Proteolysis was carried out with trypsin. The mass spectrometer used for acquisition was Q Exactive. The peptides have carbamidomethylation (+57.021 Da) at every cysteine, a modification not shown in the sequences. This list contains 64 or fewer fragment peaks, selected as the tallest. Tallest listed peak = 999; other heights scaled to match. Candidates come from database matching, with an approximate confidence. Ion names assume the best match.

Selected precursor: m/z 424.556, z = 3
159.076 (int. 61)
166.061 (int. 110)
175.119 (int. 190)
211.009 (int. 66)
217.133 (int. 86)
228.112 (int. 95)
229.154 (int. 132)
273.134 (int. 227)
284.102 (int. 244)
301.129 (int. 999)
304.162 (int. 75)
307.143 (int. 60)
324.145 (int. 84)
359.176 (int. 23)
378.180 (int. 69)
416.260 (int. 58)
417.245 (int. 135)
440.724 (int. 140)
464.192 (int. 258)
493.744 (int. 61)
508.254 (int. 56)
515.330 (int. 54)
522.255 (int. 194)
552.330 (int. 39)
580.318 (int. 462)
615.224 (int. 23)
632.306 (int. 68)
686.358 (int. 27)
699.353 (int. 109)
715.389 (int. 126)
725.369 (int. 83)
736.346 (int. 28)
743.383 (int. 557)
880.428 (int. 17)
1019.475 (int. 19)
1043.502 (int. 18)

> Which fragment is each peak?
{"y2": 229.154, "b2": 301.129, "b3": 464.192, "b5++": 359.176, "b8++": 493.744, "b9": 1043.502, "b9++": 522.255, "a2": 273.134, "int(PRPATG)": 580.318}

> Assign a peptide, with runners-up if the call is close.
YHYPRPATGPL
Est. probability: 99%
Next best: none

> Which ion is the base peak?
The ion b2 gives the peak at m/z 301.129; it corresponds to the first 2 residues (YH), charge 1+.

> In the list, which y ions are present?
y2.

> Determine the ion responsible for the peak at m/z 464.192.
The ion at m/z 464.192 is b3, corresponding to the first 3 residues (YHY), charge 1+.